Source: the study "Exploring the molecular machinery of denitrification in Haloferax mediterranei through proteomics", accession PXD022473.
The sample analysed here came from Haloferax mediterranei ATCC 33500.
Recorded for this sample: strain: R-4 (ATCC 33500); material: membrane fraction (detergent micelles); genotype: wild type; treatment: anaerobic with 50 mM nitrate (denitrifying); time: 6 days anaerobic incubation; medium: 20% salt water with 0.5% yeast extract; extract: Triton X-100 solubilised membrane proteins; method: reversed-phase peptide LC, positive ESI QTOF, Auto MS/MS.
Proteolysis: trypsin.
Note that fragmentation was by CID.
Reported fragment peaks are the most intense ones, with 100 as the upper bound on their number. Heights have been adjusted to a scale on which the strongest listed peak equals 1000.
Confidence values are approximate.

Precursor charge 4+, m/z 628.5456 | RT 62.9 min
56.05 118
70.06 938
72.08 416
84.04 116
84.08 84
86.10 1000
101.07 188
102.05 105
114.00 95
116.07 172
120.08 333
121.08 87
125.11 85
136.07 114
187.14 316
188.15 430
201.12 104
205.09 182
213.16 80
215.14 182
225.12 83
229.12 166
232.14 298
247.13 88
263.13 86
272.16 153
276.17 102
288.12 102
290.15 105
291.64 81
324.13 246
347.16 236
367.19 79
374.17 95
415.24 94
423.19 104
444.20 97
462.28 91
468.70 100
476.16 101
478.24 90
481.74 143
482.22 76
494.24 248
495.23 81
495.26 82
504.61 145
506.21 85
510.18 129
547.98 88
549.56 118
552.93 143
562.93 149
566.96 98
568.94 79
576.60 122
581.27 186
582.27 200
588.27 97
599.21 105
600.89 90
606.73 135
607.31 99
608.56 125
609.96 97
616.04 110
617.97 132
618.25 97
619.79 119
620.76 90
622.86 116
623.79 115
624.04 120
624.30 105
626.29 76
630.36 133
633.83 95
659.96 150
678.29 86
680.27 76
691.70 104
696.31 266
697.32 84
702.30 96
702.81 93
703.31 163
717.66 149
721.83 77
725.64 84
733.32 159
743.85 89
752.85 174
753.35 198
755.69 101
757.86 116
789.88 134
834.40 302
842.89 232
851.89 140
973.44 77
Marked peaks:
y2 232.14
y3 347.16
y4 494.24
y5 581.27
y6 696.31
b3 324.13
b4 423.19
b13++ 702.30
b14++ 752.85
b16++ 851.89
y6-H2O 678.29
y9-H2O++ 495.23
b14-H2O++ 743.85
b16-H2O++ 842.89
p-H2O++++ 624.04
P immonium 70.06
V immonium 72.08
L/I immonium 86.10
F immonium 120.08
Y immonium 136.07
b14++ iso1 753.35
Match: ADHVSGFGYDRPTTPTLDSFDGR [probable]
Error: +2.8 ppm
Backbone bonds with an ion: 10 of 22
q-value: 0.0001
Protein: Arylsulfatase (aslA, I3R4Y1)
Location: 54-76
Order taken from the database: A1-H3, S5-T13, P15-T16, G22-R23